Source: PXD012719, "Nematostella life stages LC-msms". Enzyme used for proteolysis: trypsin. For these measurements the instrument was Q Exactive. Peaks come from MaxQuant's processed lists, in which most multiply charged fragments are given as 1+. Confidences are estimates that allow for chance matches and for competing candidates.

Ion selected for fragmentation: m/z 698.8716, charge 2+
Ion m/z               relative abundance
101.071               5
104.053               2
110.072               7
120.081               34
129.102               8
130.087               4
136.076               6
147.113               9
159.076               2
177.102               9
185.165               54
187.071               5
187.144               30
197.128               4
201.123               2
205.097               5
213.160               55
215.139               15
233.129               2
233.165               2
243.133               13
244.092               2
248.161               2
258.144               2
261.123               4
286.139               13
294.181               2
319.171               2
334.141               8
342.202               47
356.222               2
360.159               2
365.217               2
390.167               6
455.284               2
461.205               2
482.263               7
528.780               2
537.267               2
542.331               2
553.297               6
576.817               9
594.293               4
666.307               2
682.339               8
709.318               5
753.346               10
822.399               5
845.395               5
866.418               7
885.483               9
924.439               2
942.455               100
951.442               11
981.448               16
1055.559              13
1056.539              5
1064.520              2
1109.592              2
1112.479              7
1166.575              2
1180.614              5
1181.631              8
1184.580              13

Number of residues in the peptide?
The peptide has 12 residues.

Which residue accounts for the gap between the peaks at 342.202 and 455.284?
Peak-to-peak difference 113.082; matches leucine or isoleucine (L/I), residue mass 113.084.

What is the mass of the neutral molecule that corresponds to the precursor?
1395.729 Da, found by subtracting 1.00728 from the m/z and multiplying the difference by 2.

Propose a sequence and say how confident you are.
VLELPYEASFTK [0.99]

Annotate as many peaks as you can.
y1: 147.113
y2: 248.161
y4: 482.263
y5: 553.297
y6: 682.339
y7: 845.395
y8: 942.455
y10: 1184.580
b2: 213.160
b3: 342.202
b4: 455.284
y1-18: 129.102
y1-17: 130.087
y8-18: 924.439
y10-18: 1166.575
a2: 185.165
int AS: 159.076
int LE-28: 215.139
int PY-28: 233.129
int LE: 243.133
int PY: 261.123
int PYE: 390.167
int PYEA: 461.205
F immonium: 120.081
Y immonium: 136.076

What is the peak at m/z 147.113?
m/z 147.113, ion y1, the last residue (K), charge 1+.

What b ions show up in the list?
b2, b3 and b4.